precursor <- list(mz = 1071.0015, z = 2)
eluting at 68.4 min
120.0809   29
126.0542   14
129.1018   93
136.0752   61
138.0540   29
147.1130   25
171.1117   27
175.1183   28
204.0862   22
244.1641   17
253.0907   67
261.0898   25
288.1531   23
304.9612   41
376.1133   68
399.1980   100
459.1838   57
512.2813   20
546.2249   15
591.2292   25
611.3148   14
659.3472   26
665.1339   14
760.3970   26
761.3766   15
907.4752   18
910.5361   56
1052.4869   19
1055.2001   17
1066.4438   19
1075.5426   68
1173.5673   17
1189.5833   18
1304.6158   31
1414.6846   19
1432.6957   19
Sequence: VAMEDYKDNPAFTFLHDK
Match probability: 0.99
PTMs: none
Molecular formula: C97H141N23O30S
Theoretical neutral mass: 2139.9935 Da
Precursor mass error: -2.4 ppm
Explained intensity: 66%
Bonds covered: 12 of 17
Protein: SURP and G-patch domain-containing protein 1 (Sugp1, Q8CH02)
Species: Mus musculus
Stretches of unproven order: V1-A2, M3-D5, P10-A11, H16-D17
Identified fragments: 120.0809: F immonium; 129.1018: y1-H2O; 136.0752: Y immonium; 147.1130: y1; 171.1117: b2; 253.0907: int HD; 261.0898: int ME; 376.1133: int MED; 399.1980: y3; 512.2813: y4; 546.2249: b5; 659.3472: y5; 760.3970: y6; 907.4752: y7; 1066.4438: b9; 1075.5426: y9; 1189.5833: y10; 1304.6158: y11; 1414.6846: y12-H2O; 1432.6957: y12

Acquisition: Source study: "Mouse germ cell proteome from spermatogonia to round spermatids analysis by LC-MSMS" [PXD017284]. organism=Mus musculus. Sample details: material: male germ cells; fraction: fraction 3. The proteins underwent trypsin digestion. The mass spectrometer used was Q Exactive HF, with HCD as the fragmentation method.